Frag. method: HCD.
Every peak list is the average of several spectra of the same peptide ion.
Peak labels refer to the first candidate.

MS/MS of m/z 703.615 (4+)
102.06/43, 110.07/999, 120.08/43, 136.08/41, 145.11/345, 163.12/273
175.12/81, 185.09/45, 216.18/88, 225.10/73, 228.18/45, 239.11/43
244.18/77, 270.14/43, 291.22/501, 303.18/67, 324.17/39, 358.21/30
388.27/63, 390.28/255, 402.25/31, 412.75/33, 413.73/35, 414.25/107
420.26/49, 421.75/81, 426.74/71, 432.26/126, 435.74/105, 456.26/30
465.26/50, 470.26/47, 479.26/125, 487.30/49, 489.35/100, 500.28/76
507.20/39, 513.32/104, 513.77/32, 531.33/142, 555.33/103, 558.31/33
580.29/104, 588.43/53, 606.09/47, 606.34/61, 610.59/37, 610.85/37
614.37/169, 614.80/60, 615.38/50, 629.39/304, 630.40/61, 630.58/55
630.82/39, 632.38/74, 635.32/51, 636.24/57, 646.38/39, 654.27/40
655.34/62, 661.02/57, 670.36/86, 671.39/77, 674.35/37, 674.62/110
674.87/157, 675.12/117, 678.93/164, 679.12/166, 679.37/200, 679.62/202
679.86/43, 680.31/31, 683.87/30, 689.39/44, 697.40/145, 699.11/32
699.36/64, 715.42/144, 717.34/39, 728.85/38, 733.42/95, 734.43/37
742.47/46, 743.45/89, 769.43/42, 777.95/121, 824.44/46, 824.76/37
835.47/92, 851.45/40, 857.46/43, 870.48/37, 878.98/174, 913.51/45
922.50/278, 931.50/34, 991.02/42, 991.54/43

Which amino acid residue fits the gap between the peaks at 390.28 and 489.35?
Here the gap is 99.07, a match for valine (V) with its residue mass of 99.07.

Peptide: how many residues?
The peptide has 23 residues.

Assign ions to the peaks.
102.06: immonium E; 110.07: immonium H; 145.11: cleaved tag; 185.09: internal PS; 216.18: a1; 225.10: internal HS; 239.11: internal TH; 244.18: b1; 291.22: y1; 390.28: y2; 414.25: b3-H2O; 426.74: b7-H2O^2; 432.26: b3; 435.74: b7^2; 470.26: b8-H2O^2; 479.26: b8^2; 489.35: y3; 513.32: b4-H2O; 513.77: b9-H2O^2; 531.33: b4; 580.29: b10^2; 588.43: y4; 614.37: b5-H2O; 614.80: b11-H3PO4^2; 615.38: b5-H2O iso1; 629.39: y10^2; 632.38: b5; 678.93: y11^2; 679.12: prec-H3PO4^4; 679.37: prec-H3PO4^4 iso1; 679.62: prec-H3PO4^4 iso2; 699.11: prec-H2O^4; 699.36: prec-NH3^4; 715.42: b6-H2O; 728.85: b13-H3PO4^2; 733.42: b6; 734.43: y12-H2O^2; 743.45: y12^2; 777.95: y13-H3PO4^2; 835.47: y14-H3PO4^2; 870.48: b7; 878.98: y15-H3PO4^2; 922.50: y16-H3PO4^2; 991.02: y17-H3PO4^2

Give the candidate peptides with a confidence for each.
1. (itraq4)-VSTVTTHSSDS(ph)EVPSRVTEVVVK(itraq4) - 95%

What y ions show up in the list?
y1, y2, y3, y4, y10, y11 and y12.